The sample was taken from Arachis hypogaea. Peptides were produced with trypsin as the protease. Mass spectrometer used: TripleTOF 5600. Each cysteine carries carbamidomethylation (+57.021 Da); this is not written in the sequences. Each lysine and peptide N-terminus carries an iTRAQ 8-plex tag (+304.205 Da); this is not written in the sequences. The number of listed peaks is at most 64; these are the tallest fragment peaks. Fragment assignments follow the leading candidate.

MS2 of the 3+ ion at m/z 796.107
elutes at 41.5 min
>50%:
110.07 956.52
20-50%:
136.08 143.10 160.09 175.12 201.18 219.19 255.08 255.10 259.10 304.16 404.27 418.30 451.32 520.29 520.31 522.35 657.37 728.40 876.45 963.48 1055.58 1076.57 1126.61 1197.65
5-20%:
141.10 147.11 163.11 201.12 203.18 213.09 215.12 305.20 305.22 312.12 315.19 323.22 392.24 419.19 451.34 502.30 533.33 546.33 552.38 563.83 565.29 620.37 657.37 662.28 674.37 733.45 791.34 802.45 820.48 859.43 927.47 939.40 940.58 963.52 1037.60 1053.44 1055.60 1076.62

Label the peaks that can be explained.
y1 175.12
y7 876.45
y8 963.48
y9 1076.57
b1 392.24
b2 520.31
b3 657.37
b4 728.40
b6 956.52
b7 1055.58
b8 1126.61
b9 1197.65
y7-NH3 859.43
b2-H2O 502.30
H immonium 110.07
intact tag 305.22

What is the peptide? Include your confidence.
- SQHALDVAALLSTTEELQR | 0.99

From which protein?
WEB family protein (Ahy_B03g067580, A0A445A763), residues 183 to 201; number of other genes with the same peptide: 1.

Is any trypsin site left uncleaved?
No, none.